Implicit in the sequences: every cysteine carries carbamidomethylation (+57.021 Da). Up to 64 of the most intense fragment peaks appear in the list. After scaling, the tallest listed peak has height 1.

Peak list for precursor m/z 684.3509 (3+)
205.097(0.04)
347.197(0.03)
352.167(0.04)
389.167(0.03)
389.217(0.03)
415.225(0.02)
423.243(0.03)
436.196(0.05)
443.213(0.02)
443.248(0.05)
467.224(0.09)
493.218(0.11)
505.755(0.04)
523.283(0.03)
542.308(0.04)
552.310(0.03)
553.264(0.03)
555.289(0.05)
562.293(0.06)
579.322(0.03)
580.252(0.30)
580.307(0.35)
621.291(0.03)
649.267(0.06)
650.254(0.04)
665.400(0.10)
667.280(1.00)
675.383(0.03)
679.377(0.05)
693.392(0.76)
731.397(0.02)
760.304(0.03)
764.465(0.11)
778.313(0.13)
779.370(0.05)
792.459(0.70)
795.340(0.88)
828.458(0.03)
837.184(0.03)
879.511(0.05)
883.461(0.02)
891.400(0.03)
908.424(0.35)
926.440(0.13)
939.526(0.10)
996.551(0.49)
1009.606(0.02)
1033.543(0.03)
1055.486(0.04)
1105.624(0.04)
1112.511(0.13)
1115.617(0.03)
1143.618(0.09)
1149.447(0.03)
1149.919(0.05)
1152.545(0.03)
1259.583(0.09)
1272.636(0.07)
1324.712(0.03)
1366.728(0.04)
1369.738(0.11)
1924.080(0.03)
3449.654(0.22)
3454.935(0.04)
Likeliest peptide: HITDLLVFGFLQSSGCTR 99%
Modifications: only the fixed ones
Chemical formula: C91H143N25O27S
Theoretical neutral mass: 2050.0306 Da
Explained intensity: 82%
Bond coverage: 12 of 17
Taxon: Mus musculus
Precursor neutral mass: 2050.031 Da
Residues the ladder does not order: H1-D4, C16-R18
Fragment ions:
205.097(0.04) "int. FG"
347.197(0.03) "b6++"
352.167(0.04) "int. FGF"
389.167(0.03) "y7-H2O++"
389.217(0.03) "int. FLQ"
415.225(0.02) "none"
423.243(0.03) "none"
436.196(0.05) "y3"
443.213(0.02) "none"
443.248(0.05) "int. ITDL"
467.224(0.09) "b4"
493.218(0.11) "y4"
505.755(0.04) "none"
523.283(0.03) "none"
542.308(0.04) "none"
552.310(0.03) "a5"
553.264(0.03) "none"
555.289(0.05) "none"
562.293(0.06) "b5-H2O"
579.322(0.03) "none"
580.252(0.30) "y5"
580.307(0.35) "b5"
621.291(0.03) "y11-H2O++"
649.267(0.06) "y6-H2O"
650.254(0.04) "y6-NH3"
665.400(0.10) "a6"
667.280(1.00) "y6"
675.383(0.03) "b6-H2O"
679.377(0.05) "none"
693.392(0.76) "b6"
731.397(0.02) "none"
760.304(0.03) "none"
764.465(0.11) "a7"
778.313(0.13) "y7-NH3"
779.370(0.05) "none"
792.459(0.70) "b7"
795.340(0.88) "y7"
828.458(0.03) "none"
837.184(0.03) "none"
879.511(0.05) "none"
883.461(0.02) "none"
891.400(0.03) "y8-NH3"
908.424(0.35) "y8"
926.440(0.13) "none"
939.526(0.10) "b8"
996.551(0.49) "b9"
1009.606(0.02) "none"
1033.543(0.03) "none"
1055.486(0.04) "y9"
1105.624(0.04) "none"
1112.511(0.13) "y10"
1115.617(0.03) "a10"
1143.618(0.09) "b10"
1149.447(0.03) "none"
1149.919(0.05) "none"
1152.545(0.03) "none"
1259.583(0.09) "y11"
1272.636(0.07) "none"
1324.712(0.03) "none"
1366.728(0.04) "none"
1369.738(0.11) "none"
1924.080(0.03) "none"
3449.654(0.22) "none"
3454.935(0.04) "none"

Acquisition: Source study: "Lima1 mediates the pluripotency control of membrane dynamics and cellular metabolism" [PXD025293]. Sample origin: Mus musculus. The study examines the role of Lima1 in mouse embryos and pluripotent stem cells, including its control by the naive pluripotency circuit and its function in membrane blebbing and mitochondrial energetics. This proteomics dataset identifies potential Lima1 interactors by proximity-dependent biotinylation followed by enrichment of biotinylated peptides. The enzyme used for digestion was trypsin. The mass spectrometer was timsTOF Pro. Fragments with a clear isotope pattern were recalculated as singly charged ions.